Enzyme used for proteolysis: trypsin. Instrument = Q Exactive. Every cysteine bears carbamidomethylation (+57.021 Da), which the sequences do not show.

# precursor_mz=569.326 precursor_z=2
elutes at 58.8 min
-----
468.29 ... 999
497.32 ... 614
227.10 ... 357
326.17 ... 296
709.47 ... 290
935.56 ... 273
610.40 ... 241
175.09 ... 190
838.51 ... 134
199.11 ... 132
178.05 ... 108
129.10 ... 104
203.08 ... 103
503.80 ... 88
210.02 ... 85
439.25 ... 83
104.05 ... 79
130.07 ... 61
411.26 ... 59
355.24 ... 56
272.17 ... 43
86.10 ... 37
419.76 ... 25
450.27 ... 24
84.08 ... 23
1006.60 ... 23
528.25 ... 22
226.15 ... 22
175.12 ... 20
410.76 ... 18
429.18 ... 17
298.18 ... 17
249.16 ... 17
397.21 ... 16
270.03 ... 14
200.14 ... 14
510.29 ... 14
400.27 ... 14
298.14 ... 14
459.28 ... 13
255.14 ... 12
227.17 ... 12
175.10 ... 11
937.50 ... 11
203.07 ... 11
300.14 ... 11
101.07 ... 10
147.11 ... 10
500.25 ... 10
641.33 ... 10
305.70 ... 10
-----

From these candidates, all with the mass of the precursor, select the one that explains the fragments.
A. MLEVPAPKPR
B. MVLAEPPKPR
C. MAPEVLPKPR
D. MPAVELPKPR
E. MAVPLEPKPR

Result: C, MAPEVLPKPR.

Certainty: firm, 99%
Peak labels:
| m/z | ion |
|---|---|
| 175.12 | y1 |
| 272.17 | y2 |
| 400.27 | y3 |
| 497.32 | y4 |
| 610.40 | y5 |
| 305.70 | y5++ |
| 709.47 | y6 |
| 355.24 | y6++ |
| 838.51 | y7 |
| 419.76 | y7++ |
| 935.56 | y8 |
| 468.29 | y8++ |
| 1006.60 | y9 |
| 503.80 | y9++ |
| 203.08 | b2 |
| 300.14 | b3 |
| 429.18 | b4 |
| 528.25 | b5 |
| 641.33 | b6 |
| 255.14 | y2-NH3 |
| 410.76 | y7-H2O++ |
| 459.28 | y8-H2O++ |
| 175.09 | a2 |
| 500.25 | a5 |
| 199.11 | PE-CO internal |
| 226.15 | PK internal |
| 227.10 | PE internal |
| 298.14 | APE internal |
| 326.17 | PEV internal |
| 397.21 | APEV internal |
| 439.25 | PEVL internal |
| 84.08 | imm K-NH3 |
| 86.10 | imm L/I |
| 104.05 | imm M |